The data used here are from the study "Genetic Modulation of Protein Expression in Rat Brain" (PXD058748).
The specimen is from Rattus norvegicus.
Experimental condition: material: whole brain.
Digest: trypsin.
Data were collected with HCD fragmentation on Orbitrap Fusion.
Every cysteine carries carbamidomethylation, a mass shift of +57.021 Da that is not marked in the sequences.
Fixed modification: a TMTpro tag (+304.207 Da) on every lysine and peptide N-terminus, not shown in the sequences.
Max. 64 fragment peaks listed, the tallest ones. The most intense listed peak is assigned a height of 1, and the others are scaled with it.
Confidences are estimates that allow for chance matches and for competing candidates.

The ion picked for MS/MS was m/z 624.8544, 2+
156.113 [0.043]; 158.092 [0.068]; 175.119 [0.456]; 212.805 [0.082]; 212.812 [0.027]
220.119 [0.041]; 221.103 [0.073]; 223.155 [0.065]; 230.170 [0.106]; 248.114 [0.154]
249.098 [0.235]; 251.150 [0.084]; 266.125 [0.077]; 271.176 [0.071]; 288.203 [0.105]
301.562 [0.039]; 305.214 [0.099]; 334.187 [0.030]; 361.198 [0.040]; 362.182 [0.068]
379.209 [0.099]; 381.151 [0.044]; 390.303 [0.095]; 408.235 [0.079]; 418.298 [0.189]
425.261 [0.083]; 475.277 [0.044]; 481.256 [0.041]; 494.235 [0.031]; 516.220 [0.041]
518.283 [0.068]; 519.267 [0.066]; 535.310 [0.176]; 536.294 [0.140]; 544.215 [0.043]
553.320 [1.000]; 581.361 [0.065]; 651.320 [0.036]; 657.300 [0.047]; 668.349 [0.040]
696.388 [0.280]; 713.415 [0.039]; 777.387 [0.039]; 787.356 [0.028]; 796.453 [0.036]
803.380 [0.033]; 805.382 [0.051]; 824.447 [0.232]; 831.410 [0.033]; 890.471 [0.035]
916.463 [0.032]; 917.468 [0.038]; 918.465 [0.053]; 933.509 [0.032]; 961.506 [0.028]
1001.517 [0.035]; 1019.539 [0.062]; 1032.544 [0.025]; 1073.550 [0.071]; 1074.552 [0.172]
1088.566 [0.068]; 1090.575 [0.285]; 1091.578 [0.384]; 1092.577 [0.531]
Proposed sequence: LYDQHIR (99%)
Chemical formula: C50[13C]7H90N14[15N]2O15 | Calculated mass: 1247.6947 Da | Share of listed intensity explained: 55% | Backbone bonds with an ion: 6 of 6 | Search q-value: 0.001 | Protein: Tripartite motif-containing protein 2 (Trim2, D3ZQG6) | Protein positions: 407-413 | Residues whose order the peaks leave open: none
Assignments:
ion	m/z
y_1-NH3	158.092
y_1	175.119
int(HI-CO)	223.155
int(HI)	251.150
int(QH)	266.125
y_2-NH3	271.176
y_2	288.203
tag ion	305.214
int(QHI)	379.209
int(DQH)	381.151
a_1	390.303
y_3-NH3	408.235
b_1	418.298
y_3	425.261
b_5^2	481.256
int(DQHI)	494.235
y_4-H2O	535.310
y_4-NH3	536.294
int(YDQH)	544.215
y_4	553.320
b_2	581.361
y_5-NH3	651.320
y_5	668.349
b_3	696.388
a_4	796.453
b_4	824.447
y_6	831.410
a_5	933.509
b_5	961.506